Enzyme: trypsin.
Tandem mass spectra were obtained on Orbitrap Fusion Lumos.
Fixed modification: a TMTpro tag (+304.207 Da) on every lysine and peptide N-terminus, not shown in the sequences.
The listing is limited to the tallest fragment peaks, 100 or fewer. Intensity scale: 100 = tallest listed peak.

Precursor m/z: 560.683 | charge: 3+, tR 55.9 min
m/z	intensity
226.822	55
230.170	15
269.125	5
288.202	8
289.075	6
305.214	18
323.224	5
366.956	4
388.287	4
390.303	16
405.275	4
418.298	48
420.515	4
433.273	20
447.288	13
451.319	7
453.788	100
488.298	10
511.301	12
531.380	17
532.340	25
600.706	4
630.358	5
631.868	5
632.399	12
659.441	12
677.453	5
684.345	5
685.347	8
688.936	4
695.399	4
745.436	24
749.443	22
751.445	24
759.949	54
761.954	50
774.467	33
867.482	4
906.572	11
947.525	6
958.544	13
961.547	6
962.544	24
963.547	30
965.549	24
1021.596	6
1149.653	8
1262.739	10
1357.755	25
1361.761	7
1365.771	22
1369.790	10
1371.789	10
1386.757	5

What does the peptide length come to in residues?
9 residues in total.

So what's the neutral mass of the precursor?
1679.027 Da = 3 × (m/z − 1.00728).

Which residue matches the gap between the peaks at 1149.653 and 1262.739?
With a residue mass of 113.084, leucine or isoleucine (L/I) matches the gap of 113.086.

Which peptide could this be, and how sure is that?
ILQDGKLER [99%]

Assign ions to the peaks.
906.572 is y5 | 453.788 is y5²⁺ | 1021.596 is y6 | 511.301 is y6²⁺ | 1149.653 is y7 | 1262.739 is y8 | 631.868 is y8²⁺ | 418.298 is b1 | 531.380 is b2 | 659.441 is b3 | 774.467 is b4 | 632.399 is b6²⁺ | 688.936 is b7²⁺ | 390.303 is a1 | 305.214 is whole tag

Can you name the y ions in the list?
y5, y6, y7 and y8.

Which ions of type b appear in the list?
b1, b2, b3, b4, b6 and b7.

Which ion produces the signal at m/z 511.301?
m/z: 511.301 | Ion: y6²⁺ | Description: the last 6 residues (DGKLER), charge 2+

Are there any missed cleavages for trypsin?
Missed cleavages: 1; C-terminal to K6.